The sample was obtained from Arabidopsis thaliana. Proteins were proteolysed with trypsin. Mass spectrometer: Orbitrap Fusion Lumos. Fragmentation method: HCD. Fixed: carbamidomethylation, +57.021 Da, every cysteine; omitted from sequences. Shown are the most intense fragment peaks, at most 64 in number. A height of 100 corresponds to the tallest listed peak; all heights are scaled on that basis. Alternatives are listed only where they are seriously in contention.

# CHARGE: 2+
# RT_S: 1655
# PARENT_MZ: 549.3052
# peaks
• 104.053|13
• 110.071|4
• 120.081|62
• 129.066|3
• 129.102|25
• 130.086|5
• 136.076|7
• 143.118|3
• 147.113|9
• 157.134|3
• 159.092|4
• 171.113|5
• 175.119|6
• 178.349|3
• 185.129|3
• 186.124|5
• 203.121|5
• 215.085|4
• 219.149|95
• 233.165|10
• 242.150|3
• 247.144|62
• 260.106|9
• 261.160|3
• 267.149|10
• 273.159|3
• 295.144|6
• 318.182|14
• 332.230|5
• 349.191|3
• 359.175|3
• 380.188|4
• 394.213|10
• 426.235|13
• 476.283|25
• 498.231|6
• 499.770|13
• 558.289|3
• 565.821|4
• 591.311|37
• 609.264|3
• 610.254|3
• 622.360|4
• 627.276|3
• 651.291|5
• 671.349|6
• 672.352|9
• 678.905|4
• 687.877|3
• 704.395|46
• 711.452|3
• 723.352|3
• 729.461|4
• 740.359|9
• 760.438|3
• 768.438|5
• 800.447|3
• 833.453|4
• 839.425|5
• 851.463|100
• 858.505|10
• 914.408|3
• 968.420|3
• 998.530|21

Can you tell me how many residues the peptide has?
Length: 10 residues.

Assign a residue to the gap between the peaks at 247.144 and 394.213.
Observed difference: 147.069. Matching residue: phenylalanine (F). Residue mass: 147.068.

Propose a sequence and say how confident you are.
VFFLDGSGKK
Confidence in the match: 99%

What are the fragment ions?
imm(F) 120.081, y_1-18 129.102, y_1-17 130.086, y_1 147.113, GK internal 186.124, a_2 219.149, FL-28 internal 233.165, b_2 247.144, FL internal 261.160, FF-28 internal 267.149, FF internal 295.144, y_3 332.230, b_3 394.213, y_8^2 426.235, y_5 476.283, y_9^2 499.770, y_6 591.311, y_7 704.395, y_8-18 833.453, y_8 851.463, y_9 998.530
Further peaks fit a co-eluting peptide: GAMVIEHDNL (2+), giving b_2 129.066, b_3 260.106, b_4 359.175, y_4 498.231, y_5 627.276, y_6 740.359, y_7 839.425